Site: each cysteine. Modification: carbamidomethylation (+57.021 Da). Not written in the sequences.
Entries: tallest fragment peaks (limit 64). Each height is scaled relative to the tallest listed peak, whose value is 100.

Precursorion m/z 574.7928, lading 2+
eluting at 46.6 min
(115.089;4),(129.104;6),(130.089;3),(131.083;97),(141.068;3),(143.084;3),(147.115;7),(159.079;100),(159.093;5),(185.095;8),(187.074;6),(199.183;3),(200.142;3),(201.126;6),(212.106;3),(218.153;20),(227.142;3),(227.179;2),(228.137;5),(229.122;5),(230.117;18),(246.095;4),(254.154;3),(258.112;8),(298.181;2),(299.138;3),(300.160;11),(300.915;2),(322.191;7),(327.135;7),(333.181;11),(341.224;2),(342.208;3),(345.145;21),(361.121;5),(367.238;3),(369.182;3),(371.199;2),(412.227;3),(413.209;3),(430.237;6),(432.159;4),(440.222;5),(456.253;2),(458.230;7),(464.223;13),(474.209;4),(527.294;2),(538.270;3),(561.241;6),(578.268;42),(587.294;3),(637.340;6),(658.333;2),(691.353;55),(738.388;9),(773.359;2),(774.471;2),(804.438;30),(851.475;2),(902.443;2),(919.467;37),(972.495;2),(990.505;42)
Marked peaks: y1 = 147.115 | y2 = 218.153 | y3 = 333.181 | y4 = 464.223 | y5 = 578.268 | y6 = 691.353 | y7 = 804.438 | y8 = 919.467 | y9 = 990.505 | b2 = 159.079 | b3 = 230.117 | b4 = 345.145 | b5 = 458.230 | y1-18 = 129.104 | y1-17 = 130.089 | y2-18 = 200.142 | y2-17 = 201.126 | y5-17 = 561.241 | y8-17 = 902.443 | y9-18 = 972.495 | b2-18 = 141.068 | b3-18 = 212.106 | b4-18 = 327.135 | b5-18 = 440.222 | a2 = 131.083 | a5 = 430.237 | internal AA-28 = 115.089 | internal AA = 143.084 | internal AD = 187.074 | internal LL-28 = 199.183 | internal LL = 227.179 | internal LN = 228.137 | internal DL = 229.122 | internal NM = 246.095 | internal AAD = 258.112 | internal ADL = 300.160 | internal LLN = 341.224 | internal DLL = 342.208 | internal NMD = 361.121 | internal AADL = 371.199 | internal NMDA = 432.159 | internal DLLN = 456.253 | internal LNMD = 474.209
Match: SAADLLNMDAK (near certain)
Mods: none | Monoisotopic mass: 1147.5543 Da | Precursor error: +14.5 ppm | Explained intensity: 89% | Bond coverage: 9 of 10 | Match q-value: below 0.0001 | Source protein: Probable manganese-dependent inorganic pyrophosphatase (ppaC, A0AAW8RHB5) | Protein positions: 195-205 | Precursor neutral mass: 1147.571 Da

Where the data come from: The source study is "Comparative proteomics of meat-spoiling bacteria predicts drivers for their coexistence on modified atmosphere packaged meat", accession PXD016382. Sample details: material: bacterial cells; medium: meat simulation medium; time: exponential growth phase. The protease used was trypsin. Tandem mass spectra were obtained on Q Exactive HF-X by means of HCD fragmentation.